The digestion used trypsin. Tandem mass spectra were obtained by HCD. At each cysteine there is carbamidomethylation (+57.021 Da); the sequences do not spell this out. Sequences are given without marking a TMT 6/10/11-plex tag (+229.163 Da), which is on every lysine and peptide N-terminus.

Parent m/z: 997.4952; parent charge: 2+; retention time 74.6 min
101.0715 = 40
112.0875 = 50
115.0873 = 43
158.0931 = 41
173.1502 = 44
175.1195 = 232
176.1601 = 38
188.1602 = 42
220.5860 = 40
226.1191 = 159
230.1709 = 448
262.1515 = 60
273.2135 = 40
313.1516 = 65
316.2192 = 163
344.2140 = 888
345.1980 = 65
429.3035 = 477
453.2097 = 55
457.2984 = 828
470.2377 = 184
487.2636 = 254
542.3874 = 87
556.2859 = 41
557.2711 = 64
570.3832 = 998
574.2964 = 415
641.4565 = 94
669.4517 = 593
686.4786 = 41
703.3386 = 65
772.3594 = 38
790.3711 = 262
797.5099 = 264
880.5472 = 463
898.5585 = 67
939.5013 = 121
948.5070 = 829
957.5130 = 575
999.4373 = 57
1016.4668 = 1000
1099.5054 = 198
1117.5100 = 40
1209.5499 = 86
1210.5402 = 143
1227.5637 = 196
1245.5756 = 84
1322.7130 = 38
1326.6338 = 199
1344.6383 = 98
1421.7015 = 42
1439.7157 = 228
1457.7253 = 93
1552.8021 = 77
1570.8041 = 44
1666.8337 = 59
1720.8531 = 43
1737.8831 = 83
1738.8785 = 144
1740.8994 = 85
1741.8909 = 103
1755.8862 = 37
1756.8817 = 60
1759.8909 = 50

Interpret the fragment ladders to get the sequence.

Precursor m/z 997.4952, charge 2+, neutral mass 1992.976 Da.

y series, C-terminal residue first, counted from water plus a proton (19.018):
y1 175.1195: +156.1017 = R
y2 262.1515: +87.0320 = S
y4 487.2636: +225.1121 = a mass that would fit P + Q
y5 574.2964: +87.0328 = S
y6 703.3386: +129.0422 = E
y7 790.3711: +87.0325 = S
y9 1016.4668: +226.0957 = a mass that would fit E + P
The whole peptide (MH+) lies 977.52 above the last y ion, matching a gap, left open

Series: b; read from: N-terminus; start: a proton (1.007):
b1 344.2140: +343.2067 = N with the terminal +229.16
b2 457.2984: +113.0844 = L/I
b3 570.3832: +113.0848 = L/I
b4 669.4517: +99.0685 = V
b5 797.5099: +128.0582 = Q

Across the two ladders, b 797.5099 to the complement of y 1016.4668: 181.01 = T(+79.97)

From these steps alone: NLLVQT(+79.97)(226.0957 Da)SES(225.1121 Da)SR. Leu and Ile weigh the same, so both are written L.

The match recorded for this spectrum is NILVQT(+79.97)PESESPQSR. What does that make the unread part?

The gap of 226.0957 is PE, calculated 226.095.
The gap of 225.1121 is PQ, calculated 225.111.
Its calculated mass is 1992.972 Da, and the precursor gives 1992.976.

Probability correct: 99%
Explained peaks: imm Q (101.0715) | imm R-NH3 (112.0875) | y1-NH3 (158.0931) | y1 (175.1195) | internal PQ (226.1191) | intact tag (230.1709) | y2 (262.1515) | internal SPQ (313.1516) | a1 (316.2192) | b1 (344.2140) | a2 (429.3035) | b2 (457.2984) | y4-NH3 (470.2377) | y4 (487.2636) | a3 (542.3874) | y5-H2O (556.2859) | y5-NH3 (557.2711) | b3 (570.3832) | y5 (574.2964) | a4 (641.4565) | b4 (669.4517) | y6 (703.3386) | y7-H2O (772.3594) | y7 (790.3711) | b5 (797.5099) | b6-H3PO4 (880.5472) | prec-H3PO4²⁺ (948.5070) | y9-NH3 (999.4373) | y9 (1016.4668) | y10-H3PO4 (1099.5054) | y11-H3PO4 (1227.5637) | b10-H3PO4 (1322.7130) | y12-H3PO4 (1326.6338) | y13-H3PO4 (1439.7157) | y14-H3PO4 (1552.8021)